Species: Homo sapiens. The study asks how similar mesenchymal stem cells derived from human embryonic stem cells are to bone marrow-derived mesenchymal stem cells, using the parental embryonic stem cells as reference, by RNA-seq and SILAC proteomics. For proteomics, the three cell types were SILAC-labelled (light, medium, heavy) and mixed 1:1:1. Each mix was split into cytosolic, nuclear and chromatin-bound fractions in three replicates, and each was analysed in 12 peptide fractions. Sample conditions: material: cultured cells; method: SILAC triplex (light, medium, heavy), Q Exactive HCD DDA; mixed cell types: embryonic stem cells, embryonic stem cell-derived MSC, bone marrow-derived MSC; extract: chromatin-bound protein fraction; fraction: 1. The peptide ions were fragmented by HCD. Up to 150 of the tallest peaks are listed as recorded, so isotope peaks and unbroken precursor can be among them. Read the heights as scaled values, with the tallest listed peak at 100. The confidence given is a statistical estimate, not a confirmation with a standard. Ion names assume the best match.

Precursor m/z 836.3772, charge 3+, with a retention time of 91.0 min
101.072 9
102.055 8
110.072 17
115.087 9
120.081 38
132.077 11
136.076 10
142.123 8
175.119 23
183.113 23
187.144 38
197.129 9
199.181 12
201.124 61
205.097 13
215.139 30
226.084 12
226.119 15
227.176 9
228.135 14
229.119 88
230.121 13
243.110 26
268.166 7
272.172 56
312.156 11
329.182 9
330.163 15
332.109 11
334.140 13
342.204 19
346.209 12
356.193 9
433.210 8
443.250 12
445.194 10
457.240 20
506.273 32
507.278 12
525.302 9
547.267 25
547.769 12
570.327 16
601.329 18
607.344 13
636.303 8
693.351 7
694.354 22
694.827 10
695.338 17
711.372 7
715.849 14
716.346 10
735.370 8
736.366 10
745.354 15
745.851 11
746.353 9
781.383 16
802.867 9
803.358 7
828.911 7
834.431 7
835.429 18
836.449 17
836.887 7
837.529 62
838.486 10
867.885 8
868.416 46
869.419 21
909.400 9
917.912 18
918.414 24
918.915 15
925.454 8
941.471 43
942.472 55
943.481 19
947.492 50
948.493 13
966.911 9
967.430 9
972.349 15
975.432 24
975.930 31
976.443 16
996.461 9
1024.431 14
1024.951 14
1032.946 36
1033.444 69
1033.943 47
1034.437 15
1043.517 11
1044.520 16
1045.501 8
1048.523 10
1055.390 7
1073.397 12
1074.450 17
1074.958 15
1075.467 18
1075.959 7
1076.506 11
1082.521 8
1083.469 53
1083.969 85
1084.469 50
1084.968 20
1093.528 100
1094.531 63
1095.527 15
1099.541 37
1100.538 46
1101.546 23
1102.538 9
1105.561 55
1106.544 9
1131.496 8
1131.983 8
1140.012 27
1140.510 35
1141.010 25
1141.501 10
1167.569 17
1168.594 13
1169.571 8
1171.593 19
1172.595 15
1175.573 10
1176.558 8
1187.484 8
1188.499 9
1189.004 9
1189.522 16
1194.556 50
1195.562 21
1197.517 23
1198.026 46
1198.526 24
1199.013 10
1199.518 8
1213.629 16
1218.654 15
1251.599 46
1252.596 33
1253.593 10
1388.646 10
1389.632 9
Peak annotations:
- y10, 1093.528
- b2, 229.119
- y20²⁺ isotope, 1083.969
- y19²⁺ isotope, 1033.444
- y10 isotope, 1094.531
- a2, 201.124
- y20²⁺, 1083.469
- y20²⁺ 2nd isotope, 1084.469
- y19²⁺ 2nd isotope, 1033.943
- y8, 868.416
- y22²⁺ isotope, 1198.026
- y12, 1251.599
- y19²⁺, 1032.946
- y21²⁺ isotope, 1140.510
- y12 isotope, 1252.596
- y4, 506.273
- y18²⁺ isotope, 975.930
- y21²⁺, 1140.012
- y21²⁺ 2nd isotope, 1141.010
- y10²⁺, 547.267
- y17²⁺ isotope, 918.414
- y22²⁺ 2nd isotope, 1198.526
- y18²⁺, 975.432
- y22²⁺, 1197.517
- y1, 175.119
- y6, 694.354
- y8 isotope, 869.419
- y20²⁺ 3rd isotope, 1084.968
- b3, 342.204
- y20-H2O²⁺ 2nd isotope, 1075.467
- y17²⁺, 917.912
- y20-H2O²⁺, 1074.450
- immonium H, 110.072
- y7, 781.383
- y10 2nd isotope, 1095.527
- y19²⁺ 3rd isotope, 1034.437
- y14²⁺, 745.354
- y17²⁺ 2nd isotope, 918.915
- y20-H2O²⁺ isotope, 1074.958
- y19-NH3²⁺, 1024.431
- b2 isotope, 230.121
- y4 isotope, 507.278
- y10²⁺ isotope, 547.769
- b4, 443.250
- y14²⁺ isotope, 745.851
- y10-NH3, 1076.506
- int. TDD, 332.109
- y13, 1388.646
- immonium Y, 136.076
- y13²⁺, 694.827
- int. DLTD, 445.194
- y12 2nd isotope, 1253.593
- y22-H2O²⁺, 1188.499
- immonium Q, 101.072
- y15²⁺, 802.867
- y17-NH3²⁺, 909.400
- y18-NH3²⁺, 966.911
- y9, 996.461
- y14²⁺ 2nd isotope, 746.353
- y22-H2O²⁺ isotope, 1189.004
- y11-H2O, 1176.558
- immonium E, 102.055
- b21²⁺, 1131.496
- int. TPYA, 433.210
Putative peptide: IDLTDDTEDTHGTPQSSSTPYAR, high, 99%
Modifications: none
Chemical formula: C103H159N29O44
Calculated monoisotopic mass: 2506.1096 Da
Cleavages seen: 18 of 22